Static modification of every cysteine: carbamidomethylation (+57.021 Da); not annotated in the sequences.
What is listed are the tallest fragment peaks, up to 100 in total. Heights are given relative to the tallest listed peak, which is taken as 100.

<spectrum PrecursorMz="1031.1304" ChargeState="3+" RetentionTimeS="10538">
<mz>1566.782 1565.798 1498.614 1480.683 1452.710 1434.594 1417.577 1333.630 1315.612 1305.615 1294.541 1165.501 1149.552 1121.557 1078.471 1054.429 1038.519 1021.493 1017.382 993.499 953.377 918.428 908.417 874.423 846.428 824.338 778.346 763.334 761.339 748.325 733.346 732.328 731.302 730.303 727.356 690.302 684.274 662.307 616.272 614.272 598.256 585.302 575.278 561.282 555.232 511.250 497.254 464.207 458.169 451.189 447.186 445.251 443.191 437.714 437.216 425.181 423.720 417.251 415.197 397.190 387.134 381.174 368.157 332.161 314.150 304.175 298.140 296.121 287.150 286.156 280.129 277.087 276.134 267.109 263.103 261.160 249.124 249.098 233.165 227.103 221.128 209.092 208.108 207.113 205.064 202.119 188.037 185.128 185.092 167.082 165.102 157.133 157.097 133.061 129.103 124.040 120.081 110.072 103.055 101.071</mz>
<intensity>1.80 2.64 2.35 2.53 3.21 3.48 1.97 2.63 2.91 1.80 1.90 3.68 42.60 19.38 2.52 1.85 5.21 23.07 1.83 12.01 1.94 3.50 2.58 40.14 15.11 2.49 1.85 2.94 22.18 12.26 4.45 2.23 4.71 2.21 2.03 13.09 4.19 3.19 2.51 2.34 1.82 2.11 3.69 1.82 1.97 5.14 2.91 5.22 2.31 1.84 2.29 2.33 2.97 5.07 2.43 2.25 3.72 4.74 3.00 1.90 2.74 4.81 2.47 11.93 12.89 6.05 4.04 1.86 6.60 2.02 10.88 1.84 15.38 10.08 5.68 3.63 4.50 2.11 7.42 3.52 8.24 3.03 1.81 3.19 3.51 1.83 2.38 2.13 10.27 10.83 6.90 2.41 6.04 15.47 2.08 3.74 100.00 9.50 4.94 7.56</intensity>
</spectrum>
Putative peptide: FRCPEALFQPSFLGM(+15.99)ESCGIHETTFN (99%)
Formula: C136H199N35O42S3 | Monoisotopic mass: 3090.3674 Da | Precursor mass error: +0.6 ppm | Share of listed intensity explained: 83% | Measured neutral mass: 3090.369 Da
Fragment ions: {"133.06": "y1", "280.13": "y2", "381.17": "y3", "748.33": "y6", "918.43": "y8", "1078.47": "y9", "1165.50": "y10", "1294.54": "y11", "304.18": "b2", "464.21": "b3", "690.30": "b5", "761.34": "b6", "874.42": "b7", "437.71": "b7++", "1021.49": "b8", "511.25": "b8++", "1149.55": "b9", "575.28": "b9++", "1333.63": "b11", "263.10": "y2-NH3", "731.30": "y6-NH3", "1434.59": "y13-CH4SO", "287.15": "b2-NH3", "447.19": "b3-NH3", "1315.61": "b11-H2O", "662.31": "a5", "733.35": "a6", "846.43": "a7", "993.50": "a8", "1121.56": "a9", "157.10": "PS-CO internal", "157.13": "AL-CO internal", "167.08": "PS-H2O internal", "185.09": "PS internal", "185.13": "AL internal", "205.06": "GM(+15.99) internal", "209.09": "PE-H2O internal", "221.13": "TF-CO internal", "227.10": "PE internal", "233.17": "LF-CO internal", "249.10": "HE-H2O internal", "249.12": "TF internal", "261.16": "LF internal", "267.11": "HE internal", "276.13": "FQ internal", "277.09": "M(+15.99)E internal", "298.14": "PEA internal", "314.15": "PSF-H2O internal", "332.16": "PSF internal", "368.16": "HET internal", "387.13": "CPE internal", "437.22": "GIHE internal", "458.17": "CPEA internal", "101.07": "Q immonium", "110.07": "H immonium", "120.08": "F immonium"}

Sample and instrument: The sample under study is from Homo sapiens. Sample conditions: material: peripheral blood mononuclear cells; treatment: inflammatory stimulation; extract: nuclear proteins; method: Q Exactive LC-MS/MS. The technique used to fragment the peptides was HCD.